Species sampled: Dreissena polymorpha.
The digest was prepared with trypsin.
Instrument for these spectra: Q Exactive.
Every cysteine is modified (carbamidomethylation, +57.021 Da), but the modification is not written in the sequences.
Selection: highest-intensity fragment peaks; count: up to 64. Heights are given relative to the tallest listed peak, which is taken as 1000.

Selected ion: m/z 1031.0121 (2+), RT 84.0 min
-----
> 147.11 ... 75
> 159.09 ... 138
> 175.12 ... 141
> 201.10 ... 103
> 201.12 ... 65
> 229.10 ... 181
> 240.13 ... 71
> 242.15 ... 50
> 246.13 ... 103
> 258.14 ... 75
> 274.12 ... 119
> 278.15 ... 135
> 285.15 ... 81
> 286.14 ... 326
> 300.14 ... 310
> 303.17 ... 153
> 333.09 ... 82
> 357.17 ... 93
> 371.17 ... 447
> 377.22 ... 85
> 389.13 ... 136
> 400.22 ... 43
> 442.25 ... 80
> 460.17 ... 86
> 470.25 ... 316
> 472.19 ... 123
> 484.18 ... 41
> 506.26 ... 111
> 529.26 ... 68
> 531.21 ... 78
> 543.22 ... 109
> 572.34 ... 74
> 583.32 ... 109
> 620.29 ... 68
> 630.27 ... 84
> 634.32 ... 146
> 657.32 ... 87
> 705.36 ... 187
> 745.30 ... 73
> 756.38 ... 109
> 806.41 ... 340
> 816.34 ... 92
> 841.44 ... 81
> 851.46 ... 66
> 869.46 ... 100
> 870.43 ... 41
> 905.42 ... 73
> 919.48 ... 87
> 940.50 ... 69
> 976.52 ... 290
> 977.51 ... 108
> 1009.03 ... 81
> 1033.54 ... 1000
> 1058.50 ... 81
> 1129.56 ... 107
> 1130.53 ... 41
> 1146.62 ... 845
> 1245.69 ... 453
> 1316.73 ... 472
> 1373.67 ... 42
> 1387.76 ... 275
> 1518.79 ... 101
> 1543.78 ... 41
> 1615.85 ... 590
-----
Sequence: GDLCPMAAVIGGITAQEVMK [0.99]
Precursor error: -0.4 ppm
Bonds covered: 17 of 19
Protein's organism: Dreissena polymorpha
Stretches of unproven order: G1-L3
Fragment ions: 147.11 y1 | 278.15 y2 | 377.22 y3 | 506.26 y4 | 634.32 y5 | 705.36 y6 | 806.41 y7 | 919.48 y8 | 976.52 y9 | 1033.54 y10 | 1146.62 y11 | 1245.69 y12 | 1316.73 y13 | 1387.76 y14 | 1518.79 y15 | 1615.85 y16 | 286.14 b3 | 543.22 b5 | 745.30 b7 | 816.34 b8 | 258.14 a3 | 201.10 internal PM-CO | 229.10 internal PM | 242.15 internal AAV | 246.13 internal LC-CO | 274.12 internal LC | 300.14 internal PMA | 357.17 internal QEV | 371.17 internal LCP | 389.13 internal CPM | 460.17 internal CPMA | 470.25 internal PMAAV | 583.32 internal PMAAVI